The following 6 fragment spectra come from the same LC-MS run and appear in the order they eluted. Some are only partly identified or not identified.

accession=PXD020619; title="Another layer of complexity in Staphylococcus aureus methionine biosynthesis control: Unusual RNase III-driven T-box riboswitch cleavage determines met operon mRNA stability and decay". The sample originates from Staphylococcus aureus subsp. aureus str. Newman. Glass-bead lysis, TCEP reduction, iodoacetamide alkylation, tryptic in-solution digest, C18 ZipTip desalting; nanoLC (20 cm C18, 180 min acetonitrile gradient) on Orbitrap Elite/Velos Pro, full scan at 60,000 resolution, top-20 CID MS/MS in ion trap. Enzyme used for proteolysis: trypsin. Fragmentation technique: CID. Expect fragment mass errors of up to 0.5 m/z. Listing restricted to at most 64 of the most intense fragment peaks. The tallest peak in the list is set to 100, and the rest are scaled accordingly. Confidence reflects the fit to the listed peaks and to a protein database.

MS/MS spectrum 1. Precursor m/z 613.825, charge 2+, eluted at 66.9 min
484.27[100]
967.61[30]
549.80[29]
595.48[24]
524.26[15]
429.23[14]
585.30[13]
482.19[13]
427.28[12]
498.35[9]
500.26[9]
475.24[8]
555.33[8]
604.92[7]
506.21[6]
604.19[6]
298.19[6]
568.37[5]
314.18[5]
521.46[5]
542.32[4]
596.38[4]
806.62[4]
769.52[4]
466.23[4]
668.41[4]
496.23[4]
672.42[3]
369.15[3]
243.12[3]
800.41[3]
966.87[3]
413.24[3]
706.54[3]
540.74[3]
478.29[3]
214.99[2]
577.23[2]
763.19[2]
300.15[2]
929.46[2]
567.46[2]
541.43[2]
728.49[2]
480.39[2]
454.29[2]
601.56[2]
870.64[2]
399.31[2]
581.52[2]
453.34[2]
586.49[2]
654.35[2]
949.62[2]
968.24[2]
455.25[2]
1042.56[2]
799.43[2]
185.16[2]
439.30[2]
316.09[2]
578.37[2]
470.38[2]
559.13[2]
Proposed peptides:
  GAMPTTIQELR[Label:13C(6)15N(4)], confident, 99%
Chemical formula: C45[13C]6H89N11[15N]4O17S
Fragment assignments: y1 = 185.16, y2 = 298.19, y3 = 427.28, y4 = 555.33, y5 = 668.41, y6 = 769.52, y7 = 870.64, y8 = 967.61, y8^2 = 484.27, y9^2 = 549.80, y10^2 = 585.30, b7 = 672.42, b8 = 800.41, b9 = 929.46, b10 = 1042.56, y8-18^2 = 475.24, b7-18 = 654.35, p-18^2 = 604.92

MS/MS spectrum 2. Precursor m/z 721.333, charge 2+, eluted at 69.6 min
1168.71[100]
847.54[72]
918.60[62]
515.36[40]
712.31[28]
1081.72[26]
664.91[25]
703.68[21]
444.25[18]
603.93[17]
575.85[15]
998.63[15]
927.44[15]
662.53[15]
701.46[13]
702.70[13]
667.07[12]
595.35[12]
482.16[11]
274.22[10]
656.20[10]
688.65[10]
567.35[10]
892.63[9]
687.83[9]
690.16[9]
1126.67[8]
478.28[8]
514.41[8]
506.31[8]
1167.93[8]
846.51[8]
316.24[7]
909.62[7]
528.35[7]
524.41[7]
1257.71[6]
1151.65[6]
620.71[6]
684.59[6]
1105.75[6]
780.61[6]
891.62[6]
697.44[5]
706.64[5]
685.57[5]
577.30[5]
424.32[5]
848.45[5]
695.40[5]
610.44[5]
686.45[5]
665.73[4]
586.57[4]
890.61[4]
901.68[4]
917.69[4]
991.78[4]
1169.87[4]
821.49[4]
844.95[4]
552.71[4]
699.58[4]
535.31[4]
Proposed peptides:
  IC[Carbamidomethyl]SYAQGFAQMR[Label:13C(6)15N(4)], confident, 99%
Chemical formula: C55[13C]6H94N14[15N]4O18S2
Fragment assignments: y2 = 316.24, y3 = 444.25, y4 = 515.36, y5 = 662.53, y7 = 847.54, y7^2 = 424.32, y8 = 918.60, y9 = 1081.72, y10 = 1168.71, y11^2 = 664.91, b2 = 274.22, b4 = 524.41, b5 = 595.35, b8 = 927.44, b9 = 998.63, b10 = 1126.67, b11 = 1257.71, y6-18 = 701.46, y10-17 = 1151.65, y10-18^2 = 575.85, b4-18 = 506.31, b5-18 = 577.30, b8-18 = 909.62, a5 = 567.35, a6 = 695.40, p-18^2 = 712.31, y7 M+1 = 848.45, y10 M+1 = 1169.87

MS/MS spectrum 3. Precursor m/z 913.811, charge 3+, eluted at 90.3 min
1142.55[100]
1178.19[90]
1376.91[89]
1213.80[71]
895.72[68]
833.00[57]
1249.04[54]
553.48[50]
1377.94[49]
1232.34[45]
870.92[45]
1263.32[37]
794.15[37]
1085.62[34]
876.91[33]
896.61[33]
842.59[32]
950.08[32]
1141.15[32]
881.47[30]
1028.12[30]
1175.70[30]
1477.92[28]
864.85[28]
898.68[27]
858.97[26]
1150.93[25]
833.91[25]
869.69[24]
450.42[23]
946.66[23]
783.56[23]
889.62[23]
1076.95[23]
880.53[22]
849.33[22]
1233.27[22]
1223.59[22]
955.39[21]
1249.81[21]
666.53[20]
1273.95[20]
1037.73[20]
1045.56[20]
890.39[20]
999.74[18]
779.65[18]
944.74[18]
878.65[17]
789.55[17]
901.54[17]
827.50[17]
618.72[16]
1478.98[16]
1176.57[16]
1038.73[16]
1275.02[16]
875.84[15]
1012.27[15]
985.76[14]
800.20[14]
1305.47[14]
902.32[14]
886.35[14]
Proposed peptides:
  LTVAANN[Deamidated]GVAQIKPTNSGLYTTVYDK, probable, 85%
Chemical formula: C121H195N31O41
Fragment assignments: y7 = 889.62, y14^2 = 794.15, y17^2 = 950.08, y18^2 = 999.74, y19^2 = 1028.12, y20^2 = 1085.62, y21^2 = 1142.55, y22^2 = 1178.19, y23^2 = 1213.80, y24^2 = 1263.32, y24^3 = 842.59, b18^2 = 869.69

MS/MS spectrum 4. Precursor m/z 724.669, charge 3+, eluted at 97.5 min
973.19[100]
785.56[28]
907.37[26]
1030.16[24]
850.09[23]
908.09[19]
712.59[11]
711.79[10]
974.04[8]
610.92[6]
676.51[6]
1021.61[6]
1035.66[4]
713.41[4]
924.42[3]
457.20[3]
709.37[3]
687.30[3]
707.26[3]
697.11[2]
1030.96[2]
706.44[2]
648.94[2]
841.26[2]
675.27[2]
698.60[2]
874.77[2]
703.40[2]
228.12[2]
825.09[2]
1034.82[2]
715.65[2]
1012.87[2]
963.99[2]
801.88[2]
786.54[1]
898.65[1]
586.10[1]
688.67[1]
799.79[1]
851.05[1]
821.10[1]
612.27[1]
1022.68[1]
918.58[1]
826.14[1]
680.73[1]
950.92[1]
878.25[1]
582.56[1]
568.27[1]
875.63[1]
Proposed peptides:
  LNMDEFAMGGSTETSYFK[Label:13C(6)15N(2)]K[Label:13C(6)15N(2)], confident, 99%
Chemical formula: C82[13C]12H142N18[15N]4O32S2
Fragment assignments: y11^2 = 610.92, y12^2 = 676.51, y13^2 = 711.79, y14^2 = 785.56, y15^2 = 850.09, y16^2 = 907.37, y17^2 = 973.19, y18^2 = 1030.16, y18^3 = 687.30, b4-17 = 457.20, a8 = 924.42

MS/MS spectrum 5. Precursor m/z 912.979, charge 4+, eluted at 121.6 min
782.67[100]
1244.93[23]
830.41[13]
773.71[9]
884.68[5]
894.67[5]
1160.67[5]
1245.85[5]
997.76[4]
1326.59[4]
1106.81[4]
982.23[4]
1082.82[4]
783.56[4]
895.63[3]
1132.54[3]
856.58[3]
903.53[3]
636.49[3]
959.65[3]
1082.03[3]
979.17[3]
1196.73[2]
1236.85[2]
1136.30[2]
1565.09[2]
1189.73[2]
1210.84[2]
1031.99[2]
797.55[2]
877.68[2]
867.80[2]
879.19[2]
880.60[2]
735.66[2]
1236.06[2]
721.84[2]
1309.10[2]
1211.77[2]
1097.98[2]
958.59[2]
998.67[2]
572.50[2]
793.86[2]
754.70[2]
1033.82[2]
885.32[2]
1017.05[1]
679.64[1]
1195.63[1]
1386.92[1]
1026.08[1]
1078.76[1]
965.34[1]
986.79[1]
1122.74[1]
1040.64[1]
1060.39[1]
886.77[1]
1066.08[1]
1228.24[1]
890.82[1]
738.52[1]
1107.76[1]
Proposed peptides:
  KVVNEVSQLYPEVTVN[Deamidated]HLLVDAC[Carbamidomethyl]SMHLITNPK, possible, 50%
  KVVNEVSQLYPEVTVNHLLVDAC[Carbamidomethyl]SMHLITNPK picked at isotope +1, possible, 40%
The extra dalton could be deamidation or an isotope peak.
Fragment assignments for the first candidate: y11^2 = 636.49, y21^2 = 1196.73, y22^2 = 1244.93, y22^3 = 830.41, b8 = 884.68, b9 = 997.76, b10 = 1160.67, b21^2 = 1189.73, b9 M+1 = 998.67

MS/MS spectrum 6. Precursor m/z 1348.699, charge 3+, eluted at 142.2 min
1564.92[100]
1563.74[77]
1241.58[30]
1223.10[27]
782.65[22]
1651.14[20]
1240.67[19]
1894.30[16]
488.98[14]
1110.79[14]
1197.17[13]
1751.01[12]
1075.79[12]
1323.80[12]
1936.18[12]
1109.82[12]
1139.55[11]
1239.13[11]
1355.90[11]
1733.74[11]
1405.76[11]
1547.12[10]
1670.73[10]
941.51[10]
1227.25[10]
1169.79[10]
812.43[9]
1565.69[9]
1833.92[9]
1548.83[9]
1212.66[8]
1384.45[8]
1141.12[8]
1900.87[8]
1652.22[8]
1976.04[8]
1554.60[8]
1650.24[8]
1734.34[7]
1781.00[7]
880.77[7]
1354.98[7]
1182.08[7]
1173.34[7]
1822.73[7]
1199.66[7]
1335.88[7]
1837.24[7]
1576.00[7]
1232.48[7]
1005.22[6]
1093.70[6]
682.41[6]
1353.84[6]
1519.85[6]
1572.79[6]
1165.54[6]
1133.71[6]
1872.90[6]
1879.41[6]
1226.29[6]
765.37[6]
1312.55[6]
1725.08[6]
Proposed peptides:
  LSVLGADLLKETLPSIIEGTNESVPQDDTQATFASNIR picked at isotope +1, possible, 40%
  LSVLGADLLKETLPSIIEGTNESVPQDDTQATFASN[Deamidated]IR, unlikely, 10%
Fragment assignments for the first candidate: y4 = 488.98, y14 = 1563.74, y14^2 = 782.65, y20^2 = 1075.79, y22^2 = 1197.17, y35^2 = 1872.90, b11 = 1139.55, b13 = 1353.84, b16 = 1651.14, b13-18 = 1335.88, b15-18 = 1519.85, b23-18^2 = 1182.08, a12 = 1212.66, b12 or b24^2 = 1240.67, b33-18^2 or b33-17^2 = 1733.74, b16 M+1 = 1652.22